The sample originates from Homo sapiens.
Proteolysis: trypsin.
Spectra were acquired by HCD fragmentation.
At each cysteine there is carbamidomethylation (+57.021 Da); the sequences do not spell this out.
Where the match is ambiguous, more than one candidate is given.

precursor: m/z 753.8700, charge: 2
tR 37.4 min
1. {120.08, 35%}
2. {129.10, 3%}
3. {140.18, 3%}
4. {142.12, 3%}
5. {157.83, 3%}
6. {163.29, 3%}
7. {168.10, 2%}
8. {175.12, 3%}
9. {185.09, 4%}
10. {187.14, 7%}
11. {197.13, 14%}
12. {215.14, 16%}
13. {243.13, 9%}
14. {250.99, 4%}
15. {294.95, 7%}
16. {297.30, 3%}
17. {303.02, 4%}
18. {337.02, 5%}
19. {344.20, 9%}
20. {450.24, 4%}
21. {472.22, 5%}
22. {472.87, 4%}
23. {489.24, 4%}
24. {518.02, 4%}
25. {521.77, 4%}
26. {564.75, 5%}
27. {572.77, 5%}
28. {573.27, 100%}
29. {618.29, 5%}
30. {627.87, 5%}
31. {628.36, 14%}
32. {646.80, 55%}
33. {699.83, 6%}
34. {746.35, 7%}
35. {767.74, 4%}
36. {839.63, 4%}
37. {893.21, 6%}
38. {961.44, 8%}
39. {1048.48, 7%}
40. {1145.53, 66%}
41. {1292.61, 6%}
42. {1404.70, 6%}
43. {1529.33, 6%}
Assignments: 175.12: y1; 489.24: y4; 618.29: y5; 746.35: y6; 961.44: y8; 1048.48: y9; 1145.53: y10; 573.27: y10(2+); 1292.61: y11; 646.80: y11(2+); 215.14: b2; 472.22: y4-17; 564.75: y10-17(2+); 197.13: b2-18; 344.20: b3-18; 187.14: a2; 185.09: int. PS; 120.08: immonium F
Best match: ITFPSSQQEAQN(deam)R
Est. probability: 0.55
Other contenders: ITFPSSQQEAQ(deam)NR (confidence 0.40)
Same sequence; the site is what is uncertain.
Observed mass: 1505.725 Da